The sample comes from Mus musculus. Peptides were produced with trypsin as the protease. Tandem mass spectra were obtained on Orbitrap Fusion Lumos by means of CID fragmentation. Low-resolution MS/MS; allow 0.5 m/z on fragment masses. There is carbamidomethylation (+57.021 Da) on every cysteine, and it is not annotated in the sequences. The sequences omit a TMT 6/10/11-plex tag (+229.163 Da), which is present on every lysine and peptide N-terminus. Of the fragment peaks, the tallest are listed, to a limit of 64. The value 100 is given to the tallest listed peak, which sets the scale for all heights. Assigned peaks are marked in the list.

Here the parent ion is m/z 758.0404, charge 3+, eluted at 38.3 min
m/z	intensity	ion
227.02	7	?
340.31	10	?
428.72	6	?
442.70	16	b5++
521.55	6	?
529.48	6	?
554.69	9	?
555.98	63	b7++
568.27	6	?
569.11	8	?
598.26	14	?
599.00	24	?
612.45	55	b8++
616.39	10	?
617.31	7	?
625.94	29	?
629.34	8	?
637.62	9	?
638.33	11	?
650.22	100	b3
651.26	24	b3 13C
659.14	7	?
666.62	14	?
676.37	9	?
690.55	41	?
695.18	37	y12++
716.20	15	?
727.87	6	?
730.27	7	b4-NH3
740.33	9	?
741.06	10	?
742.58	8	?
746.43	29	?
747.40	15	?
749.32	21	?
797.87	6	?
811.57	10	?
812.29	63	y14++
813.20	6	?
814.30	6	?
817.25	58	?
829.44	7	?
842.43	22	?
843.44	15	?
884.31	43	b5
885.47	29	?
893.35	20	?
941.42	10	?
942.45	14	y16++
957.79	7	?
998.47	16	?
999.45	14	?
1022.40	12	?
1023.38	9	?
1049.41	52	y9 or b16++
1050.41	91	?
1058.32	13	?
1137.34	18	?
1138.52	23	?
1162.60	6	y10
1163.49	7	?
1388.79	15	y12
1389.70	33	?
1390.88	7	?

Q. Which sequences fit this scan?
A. CMEPHPEIPSTFNSLQR
Assignment confidence: 99%